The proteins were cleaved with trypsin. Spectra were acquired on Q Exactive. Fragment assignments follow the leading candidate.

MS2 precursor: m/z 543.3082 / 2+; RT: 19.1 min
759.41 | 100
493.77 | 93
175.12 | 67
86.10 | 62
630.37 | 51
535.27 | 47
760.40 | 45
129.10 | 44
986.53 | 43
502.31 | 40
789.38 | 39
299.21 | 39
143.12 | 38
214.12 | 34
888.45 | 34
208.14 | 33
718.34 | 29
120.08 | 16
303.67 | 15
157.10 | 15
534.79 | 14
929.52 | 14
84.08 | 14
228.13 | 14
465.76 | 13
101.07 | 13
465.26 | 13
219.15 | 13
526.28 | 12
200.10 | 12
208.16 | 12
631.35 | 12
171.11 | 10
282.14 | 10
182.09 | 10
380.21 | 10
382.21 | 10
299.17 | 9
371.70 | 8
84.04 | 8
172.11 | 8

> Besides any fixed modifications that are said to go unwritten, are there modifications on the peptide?
No modification to report.

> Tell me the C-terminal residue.
The residue is arginine (R).

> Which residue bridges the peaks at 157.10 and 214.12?
Taking the difference yields 57.02, in agreement with glycine (G), residue mass 57.02.

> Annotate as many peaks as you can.
175.12 y1 +R, 502.31 y4 +AQK, 630.37 y5 +Q, 759.41 y6 +E, 380.21 y6++, 929.52 y8 +GI, 465.26 y8++, 986.53 y9 +G, 493.77 y9++, 157.10 b2 +VG, 214.12 b3 +G, 129.10 a2, 534.79 precursor-NH3++, 143.12 int. GI-CO, 171.11 int. GI, 172.11 int. QA-CO, 200.10 int. QA, 228.13 int. GGI, 84.04 imm(E-H2O), 84.08 imm(K-NH3), 86.10 imm(L/I), 101.07 imm(Q)

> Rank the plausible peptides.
{"VGGIEQAQKR": 0.99}